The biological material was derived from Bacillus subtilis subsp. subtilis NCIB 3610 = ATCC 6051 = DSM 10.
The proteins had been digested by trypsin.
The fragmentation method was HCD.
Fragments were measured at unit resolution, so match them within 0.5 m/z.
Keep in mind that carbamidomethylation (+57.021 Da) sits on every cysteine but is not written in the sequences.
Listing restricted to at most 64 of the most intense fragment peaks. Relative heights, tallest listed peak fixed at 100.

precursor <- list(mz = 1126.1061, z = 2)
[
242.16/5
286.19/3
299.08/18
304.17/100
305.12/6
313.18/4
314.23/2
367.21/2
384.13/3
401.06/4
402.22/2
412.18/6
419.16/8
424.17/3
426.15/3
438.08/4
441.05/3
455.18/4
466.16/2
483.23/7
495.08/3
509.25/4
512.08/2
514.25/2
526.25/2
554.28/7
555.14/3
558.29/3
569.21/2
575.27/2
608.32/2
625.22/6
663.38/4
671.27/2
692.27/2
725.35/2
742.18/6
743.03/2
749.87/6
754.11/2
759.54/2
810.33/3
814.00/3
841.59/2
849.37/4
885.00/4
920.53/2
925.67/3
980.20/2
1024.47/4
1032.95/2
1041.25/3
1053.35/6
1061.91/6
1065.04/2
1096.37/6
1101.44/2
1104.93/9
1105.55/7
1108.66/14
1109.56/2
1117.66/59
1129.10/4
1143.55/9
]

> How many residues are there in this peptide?
22 residues.

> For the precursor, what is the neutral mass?
Using (m/z − 1.00728) × 2, the mass is 2250.198 Da.

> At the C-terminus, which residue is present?
Residue: arginine (R).

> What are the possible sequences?
GLQLAAAQGGIQPGMVAIRDER
Assignment confidence: almost certain
Alternatives: none

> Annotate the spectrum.
304.17 -> y2, 419.16 -> y3, 575.27 -> y4, 1143.55 -> y10, 749.87 -> y14²⁺, 299.08 -> b3, 412.18 -> b4, 483.23 -> b5, 554.28 -> b6, 810.33 -> b9, 1108.66 -> b12, 286.19 -> y2-H2O, 558.29 -> y4-NH3, 671.27 -> y5-NH3, 466.16 -> b5-NH3, 608.32 -> b7-NH3, 384.13 -> a4, 455.18 -> a5, 526.25 -> a6, 725.35 -> a8, 555.14 -> b6 isotope, 1109.56 -> b12 isotope

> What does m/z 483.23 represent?
m/z 483.23 is due to b5, that is, the first 5 residues (GLQLA), charge 1+.

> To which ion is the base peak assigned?
At m/z 304.17: y2, corresponding to the last 2 residues (ER), charge 1+.

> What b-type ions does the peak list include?
b3, b4, b5, b6, b9 and b12.

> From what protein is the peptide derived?
Uncharacterized aminotransferase YcbU (ycbU, P42253), residues 300 to 321.